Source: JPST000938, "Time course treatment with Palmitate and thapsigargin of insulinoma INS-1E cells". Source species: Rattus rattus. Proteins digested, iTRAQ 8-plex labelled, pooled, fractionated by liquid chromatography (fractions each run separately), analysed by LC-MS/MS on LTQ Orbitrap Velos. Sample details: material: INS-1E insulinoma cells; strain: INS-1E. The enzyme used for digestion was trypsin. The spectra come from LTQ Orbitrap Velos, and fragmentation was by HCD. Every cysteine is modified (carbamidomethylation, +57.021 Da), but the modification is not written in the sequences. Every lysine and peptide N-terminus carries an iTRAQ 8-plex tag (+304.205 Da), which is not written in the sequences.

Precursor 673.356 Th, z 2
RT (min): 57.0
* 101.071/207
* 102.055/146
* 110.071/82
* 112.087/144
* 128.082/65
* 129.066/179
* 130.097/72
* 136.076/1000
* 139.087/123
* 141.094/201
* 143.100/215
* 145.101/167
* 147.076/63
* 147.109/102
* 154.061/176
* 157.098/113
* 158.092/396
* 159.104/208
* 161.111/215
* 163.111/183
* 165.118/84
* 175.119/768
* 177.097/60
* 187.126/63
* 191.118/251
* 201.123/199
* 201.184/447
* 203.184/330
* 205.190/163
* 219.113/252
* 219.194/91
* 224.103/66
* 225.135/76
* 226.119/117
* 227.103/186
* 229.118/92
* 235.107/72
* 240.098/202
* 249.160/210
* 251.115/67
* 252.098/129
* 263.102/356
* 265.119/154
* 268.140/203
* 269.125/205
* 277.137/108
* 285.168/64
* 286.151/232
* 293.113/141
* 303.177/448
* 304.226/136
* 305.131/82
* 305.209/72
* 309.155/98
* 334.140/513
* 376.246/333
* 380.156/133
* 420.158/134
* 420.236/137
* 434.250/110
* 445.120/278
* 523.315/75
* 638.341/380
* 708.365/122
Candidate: AFDLYEQR
Conf.: confident, 99%
Modifications: only the fixed ones
Formula: C54[13C]7H92N15[15N]O18
Calculated monoisotopic mass: 1344.6981 Da
Explained intensity: 35%
Residues the ladder does not order: L4-E6
Fragment ions: 101.071 imm. Q, 102.055 imm. E, 112.087 imm. R-NH3, 136.076 imm. Y, 158.092 y1-NH3, 175.119 y1, 285.168 y2-H2O, 286.151 y2-NH3, 303.177 y2, 305.209 tag ion, 376.246 b1, 523.315 b2, 638.341 b3, 708.365 y5